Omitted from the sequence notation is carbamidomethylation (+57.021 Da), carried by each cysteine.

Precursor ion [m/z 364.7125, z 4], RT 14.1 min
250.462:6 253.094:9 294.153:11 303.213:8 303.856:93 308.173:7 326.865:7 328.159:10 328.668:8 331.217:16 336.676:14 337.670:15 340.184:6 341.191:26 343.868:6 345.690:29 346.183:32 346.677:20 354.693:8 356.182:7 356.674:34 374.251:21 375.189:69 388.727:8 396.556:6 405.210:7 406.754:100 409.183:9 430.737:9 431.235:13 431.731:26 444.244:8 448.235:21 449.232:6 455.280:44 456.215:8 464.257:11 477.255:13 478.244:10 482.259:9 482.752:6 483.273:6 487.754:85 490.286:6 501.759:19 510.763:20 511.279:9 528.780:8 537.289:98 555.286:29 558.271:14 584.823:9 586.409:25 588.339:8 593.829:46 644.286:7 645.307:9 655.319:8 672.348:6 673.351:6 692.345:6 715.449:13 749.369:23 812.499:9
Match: VGLIVSSKPEDRR
ID confidence: high
Theoretical neutral mass: 1454.8205 Da
Precursor error: +0.3 ppm
Backbone bonds with an ion: 6 of 12
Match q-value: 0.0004
Protein: Chromosome partition protein Smc (smc, Q1D2R5)
Position in protein: 150-162
Organism: Myxococcus xanthus
Observed mass: 1454.821 Da
Peak annotations: y2 331.217, y5 672.348, y5 2+ 336.676, y7 2+ 444.244, y8 2+ 487.754, y9 2+ 537.289, y10 2+ 593.829, y4-NH3 558.271, y5-NH3 655.319, y5-NH3 2+ 328.159, y9-NH3 2+ 528.780, y10-H2O 2+ 584.823
Looks chimeric with: NKPHVNIGTIGHVDHGK/5 at m/z 365.40, with y3 341.191, b4 477.255, y5 555.286, y6 692.345, y7 749.369

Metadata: The sample was sourced from Myxococcus xanthus DK 1622. Sample details: strain: DK1622 background; material: cells. Proteolysis was carried out with trypsin. The measurements used Orbitrap Exploris 480 as the mass spectrometer and HCD for fragmentation.